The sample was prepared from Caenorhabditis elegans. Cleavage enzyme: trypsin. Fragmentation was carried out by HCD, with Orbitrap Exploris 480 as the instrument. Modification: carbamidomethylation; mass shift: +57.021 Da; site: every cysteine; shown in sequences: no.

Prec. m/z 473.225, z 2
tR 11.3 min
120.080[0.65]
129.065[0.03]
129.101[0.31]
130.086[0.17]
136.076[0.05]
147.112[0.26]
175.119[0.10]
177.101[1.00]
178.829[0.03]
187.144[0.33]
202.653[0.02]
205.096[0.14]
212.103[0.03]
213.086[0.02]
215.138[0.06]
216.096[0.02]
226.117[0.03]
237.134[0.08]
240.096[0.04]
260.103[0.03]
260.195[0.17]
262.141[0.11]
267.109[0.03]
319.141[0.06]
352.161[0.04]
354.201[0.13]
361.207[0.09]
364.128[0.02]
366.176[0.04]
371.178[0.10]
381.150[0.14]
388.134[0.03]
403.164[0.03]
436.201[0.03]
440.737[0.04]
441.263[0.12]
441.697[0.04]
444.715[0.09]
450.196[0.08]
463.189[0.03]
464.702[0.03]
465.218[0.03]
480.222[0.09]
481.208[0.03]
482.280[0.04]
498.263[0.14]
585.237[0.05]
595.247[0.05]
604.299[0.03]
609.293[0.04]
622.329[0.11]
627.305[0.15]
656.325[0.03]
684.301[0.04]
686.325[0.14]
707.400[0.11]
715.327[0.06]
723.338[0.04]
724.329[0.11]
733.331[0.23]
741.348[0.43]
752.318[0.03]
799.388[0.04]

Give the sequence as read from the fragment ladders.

The precursor sits at m/z 473.225 with charge 2+, so the neutral mass is 944.435 Da.

Start at 19.018 (water plus a proton) and follow the y series from the C-terminus:
y1 147.112: +128.094 = K
y2 262.141: +115.029 = D
y3 361.207: +99.066 = V
y4 498.263: +137.056 = H
y5 627.305: +129.042 = E
y6 741.348: +114.043 = N
The whole peptide (MH+) lies 204.09 above the last y ion, matching a gap (could be F + G, in either order)

Series: b; read from: N-terminus; start: a proton (1.007):
b2 205.096: +204.089 = a gap (could be F + G, in either order)
b3 319.141: +114.045 = N
b5 585.237: +266.096 = a gap (could be E + H, in either order)
b6 684.301: +99.064 = V
MH+ minus water minus the last b ion: 243.13 = a gap (could be D + K, or R + S, in either order)

These steps get as far as <gap 204.089>NEHVDK, leaving the gaps open.

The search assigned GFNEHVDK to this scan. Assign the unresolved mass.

204.089: GF, 204.090 by calculation
Its calculated mass is 944.435 Da, and the precursor gives 944.435.

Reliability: 99%
Peak annotations: 120.08 imm(F); 129.10 y1-H2O+; 130.09 y1-NH3+; 147.11 y1+; 177.10 a2+; 205.10 b2+; 237.13 int(HV); 262.14 y2+; 267.11 int(EH); 319.14 b3+; 352.16 int(HVD); 361.21 y3+; 366.18 int(EHV); 371.18 y6++; 381.15 int(NEH); 436.20 y7-NH3++; 444.72 y7++; 498.26 y4+; 585.24 b5+; 609.29 y5-H2O+; 627.31 y5+; 684.30 b6+; 723.34 y6-H2O+; 724.33 y6-NH3+; 741.35 y6+